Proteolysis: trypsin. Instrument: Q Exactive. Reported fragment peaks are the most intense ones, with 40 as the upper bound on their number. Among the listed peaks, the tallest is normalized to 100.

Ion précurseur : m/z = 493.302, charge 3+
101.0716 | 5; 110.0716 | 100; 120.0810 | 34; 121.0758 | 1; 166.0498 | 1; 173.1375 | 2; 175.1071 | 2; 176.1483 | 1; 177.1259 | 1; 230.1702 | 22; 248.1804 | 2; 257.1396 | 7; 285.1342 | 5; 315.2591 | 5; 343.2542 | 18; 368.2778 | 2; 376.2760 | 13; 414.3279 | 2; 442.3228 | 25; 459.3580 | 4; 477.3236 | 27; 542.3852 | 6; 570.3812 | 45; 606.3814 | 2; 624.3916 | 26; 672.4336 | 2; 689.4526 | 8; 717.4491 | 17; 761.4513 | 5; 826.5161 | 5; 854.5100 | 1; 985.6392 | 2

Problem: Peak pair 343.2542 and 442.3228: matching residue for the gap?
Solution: The gap amounts to 99.0686; the matching residue is valine (V) at residue mass 99.0684.

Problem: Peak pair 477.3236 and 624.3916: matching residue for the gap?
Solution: They sit 147.0680 apart, and that matches phenylalanine (F) (residue mass 147.0684).

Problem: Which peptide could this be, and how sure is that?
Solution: (tmt)-LVQFHFTK(tmt)
Reliability: confident

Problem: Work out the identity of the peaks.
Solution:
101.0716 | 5 immonium Q; 110.0716 | 100 immonium H; 120.0810 | 34 immonium F; 121.0758 | 1 n/a; 166.0498 | 1 n/a; 173.1375 | 2 n/a; 175.1071 | 2 n/a; 176.1483 | 1 n/a; 177.1259 | 1 n/a; 230.1702 | 22 cleaved tag; 248.1804 | 2 n/a; 257.1396 | 7 FH-CO internal; 285.1342 | 5 FH internal; 315.2591 | 5 a1; 343.2542 | 18 b1; 368.2778 | 2 n/a; 376.2760 | 13 y1; 414.3279 | 2 a2; 442.3228 | 25 b2; 459.3580 | 4 n/a; 477.3236 | 27 y2; 542.3852 | 6 a3; 570.3812 | 45 b3; 606.3814 | 2 y3-H2O; 624.3916 | 26 y3; 672.4336 | 2 n/a; 689.4526 | 8 a4; 717.4491 | 17 b4; 761.4513 | 5 y4; 826.5161 | 5 a5; 854.5100 | 1 b5; 985.6392 | 2 n/a